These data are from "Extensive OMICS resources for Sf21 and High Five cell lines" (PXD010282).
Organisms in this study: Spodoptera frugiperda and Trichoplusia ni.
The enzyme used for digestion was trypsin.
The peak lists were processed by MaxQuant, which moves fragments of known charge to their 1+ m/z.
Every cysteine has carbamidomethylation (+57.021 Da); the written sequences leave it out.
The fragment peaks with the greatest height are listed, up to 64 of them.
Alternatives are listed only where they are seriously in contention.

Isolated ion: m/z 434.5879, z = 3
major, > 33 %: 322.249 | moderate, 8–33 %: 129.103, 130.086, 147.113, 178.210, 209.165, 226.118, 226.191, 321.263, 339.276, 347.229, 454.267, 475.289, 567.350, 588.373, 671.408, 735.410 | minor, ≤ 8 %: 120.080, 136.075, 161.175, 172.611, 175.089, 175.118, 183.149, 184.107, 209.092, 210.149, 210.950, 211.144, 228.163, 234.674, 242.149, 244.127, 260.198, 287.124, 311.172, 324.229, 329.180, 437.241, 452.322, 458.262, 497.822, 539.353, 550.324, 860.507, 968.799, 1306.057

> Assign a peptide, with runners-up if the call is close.
DKPLLM(ox)LQSIK
Conf.: 99%

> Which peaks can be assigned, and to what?
y1-H2O = 129.103, y1-NH3 = 130.086, y1 = 147.113, b2-H2O = 226.118, b2 = 244.127, y2 = 260.198, internal LQS-H2O = 311.172, internal PLL = 324.229, internal LQS = 329.180, y3 = 347.229, b4-NH3 = 437.241, internal KPLL = 452.322, b4 = 454.267, y4-NH3 = 458.262, y4 = 475.289, a5 = 539.353, b5-NH3 = 550.324, b5 = 567.350, y5 = 588.373, y6-CH4SO = 671.408, y6 = 735.410

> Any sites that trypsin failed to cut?
The peptide contains none.

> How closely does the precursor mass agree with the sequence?
Theoretical m/z = 434.5881, thus error = -0.5 ppm.